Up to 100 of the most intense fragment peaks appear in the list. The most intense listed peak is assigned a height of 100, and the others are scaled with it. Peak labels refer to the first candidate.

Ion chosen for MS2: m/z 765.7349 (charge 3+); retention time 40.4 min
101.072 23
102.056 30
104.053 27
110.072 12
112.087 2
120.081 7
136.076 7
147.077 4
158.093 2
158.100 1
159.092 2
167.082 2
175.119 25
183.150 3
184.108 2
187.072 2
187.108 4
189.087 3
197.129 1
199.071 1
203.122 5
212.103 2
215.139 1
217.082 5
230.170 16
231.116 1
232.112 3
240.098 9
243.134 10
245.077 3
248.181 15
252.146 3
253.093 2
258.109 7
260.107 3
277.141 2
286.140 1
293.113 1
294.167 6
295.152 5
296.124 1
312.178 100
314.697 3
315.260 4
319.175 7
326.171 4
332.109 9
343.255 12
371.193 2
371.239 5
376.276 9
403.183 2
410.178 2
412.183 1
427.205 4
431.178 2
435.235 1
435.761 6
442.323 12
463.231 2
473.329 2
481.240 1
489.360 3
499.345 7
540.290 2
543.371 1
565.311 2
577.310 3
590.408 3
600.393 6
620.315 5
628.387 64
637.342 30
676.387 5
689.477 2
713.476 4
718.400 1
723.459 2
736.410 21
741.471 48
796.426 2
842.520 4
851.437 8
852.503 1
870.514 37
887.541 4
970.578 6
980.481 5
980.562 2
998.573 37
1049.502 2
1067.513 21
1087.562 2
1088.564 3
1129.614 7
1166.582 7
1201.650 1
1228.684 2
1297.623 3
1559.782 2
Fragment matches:
y1 +R: 175.119
y2 +H: 312.178
y3 +D: 427.205
y4 +L: 540.290
y5 +P: 637.342
y5^2: 319.175
y6 +V: 736.410
y7 +D: 851.437
y8 +E: 980.481
y9 +S: 1067.513
y10 +V: 1166.582
y11 +M: 1297.623
b1 +(+229.16)-I: 343.255
b2 +V: 442.323
b3 +G: 499.345
b4 +E: 628.387
b5 +L: 741.471
b6 +E: 870.514
b7 +Q: 998.573
b8 +M: 1129.614
b9 +V: 1228.684
b12 +SED: 1559.782
y1-NH3: 158.093
y2-H2O: 294.167
y2-NH3: 295.152
y3-NH3: 410.178
y5-NH3: 620.315
y6-H2O: 718.400
y9-H2O: 1049.502
b5-H2O: 723.459
b6-H2O: 852.503
b7-H2O: 980.562
a1: 315.260
a4: 600.393
a5: 713.476
a6: 842.520
a7: 970.578
internal GE: 187.072
internal VS: 187.108
internal SE-CO: 189.087
internal VP: 197.129
internal SE-H2O: 199.071
internal MV-CO: 203.122
internal EL-CO: 215.139
internal SE: 217.082
internal MV: 231.116
internal QM-CO: 232.112
internal EQ-H2O: 240.098
internal EL: 243.134
internal ED: 245.077
internal DH: 253.093
internal EQ: 258.109
internal QM: 260.107
internal VGE: 286.140
internal PLD: 326.171
internal SED: 332.109
internal LEQ: 371.193
internal VSED: 431.178
internal PLDH: 463.231
imm(Q): 101.072
imm(E): 102.056
imm(M): 104.053
imm(H): 110.072
imm(R-NH3): 112.087
whole tag: 230.170
Call: (+229.16)-IVGELEQMVSEDVPLDHR (0.99)
Elemental formula: C96[13C]4H164N25[15N]O33S | Theoretical neutral mass: 2294.1779 Da | Share of listed intensity explained: 86% | Bond coverage: 17 of 17 | Measured neutral mass: 2294.183 Da | Order not fixed by the main ion series: none
Probably mixed in: (+229.16)-FGIEPNAELIYEVTLK(+229.16) (3+), giving y1 376.276, y2 489.360, y3 590.408, b4 676.387, y4 689.477, b8 1087.562

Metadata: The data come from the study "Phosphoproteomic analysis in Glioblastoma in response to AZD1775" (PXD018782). This sample is of Homo sapiens origin. The peptides result from digestion with trypsin. Note that fragmentation was by HCD.